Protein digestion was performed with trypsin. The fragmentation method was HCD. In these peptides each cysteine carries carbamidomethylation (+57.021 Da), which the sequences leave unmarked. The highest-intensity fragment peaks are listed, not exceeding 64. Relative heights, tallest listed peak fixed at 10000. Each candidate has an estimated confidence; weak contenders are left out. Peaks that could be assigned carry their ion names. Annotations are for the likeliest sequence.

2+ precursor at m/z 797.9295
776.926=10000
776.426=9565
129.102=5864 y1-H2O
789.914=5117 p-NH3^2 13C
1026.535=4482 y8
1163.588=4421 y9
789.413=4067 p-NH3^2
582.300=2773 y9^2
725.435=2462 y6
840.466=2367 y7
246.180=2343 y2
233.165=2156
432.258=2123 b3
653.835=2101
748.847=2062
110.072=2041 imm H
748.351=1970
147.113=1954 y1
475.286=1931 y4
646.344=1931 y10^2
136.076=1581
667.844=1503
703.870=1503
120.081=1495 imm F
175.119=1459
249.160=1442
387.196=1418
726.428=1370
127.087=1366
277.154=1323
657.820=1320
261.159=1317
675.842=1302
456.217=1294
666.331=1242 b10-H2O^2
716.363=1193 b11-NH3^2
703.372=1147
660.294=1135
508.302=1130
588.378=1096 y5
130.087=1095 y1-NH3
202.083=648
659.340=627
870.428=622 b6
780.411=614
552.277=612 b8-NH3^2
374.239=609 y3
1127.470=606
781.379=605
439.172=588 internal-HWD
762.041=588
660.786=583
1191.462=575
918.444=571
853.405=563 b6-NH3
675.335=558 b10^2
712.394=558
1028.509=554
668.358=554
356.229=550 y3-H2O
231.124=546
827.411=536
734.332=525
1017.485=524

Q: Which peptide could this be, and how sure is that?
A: (carb)-FLKHWDHLTQVK (prob. 0.90) / FLK(carb)HWDHLTQVK (prob. 0.05)
The peaks do not settle the modification site.

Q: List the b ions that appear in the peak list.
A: b3, b6 and b10.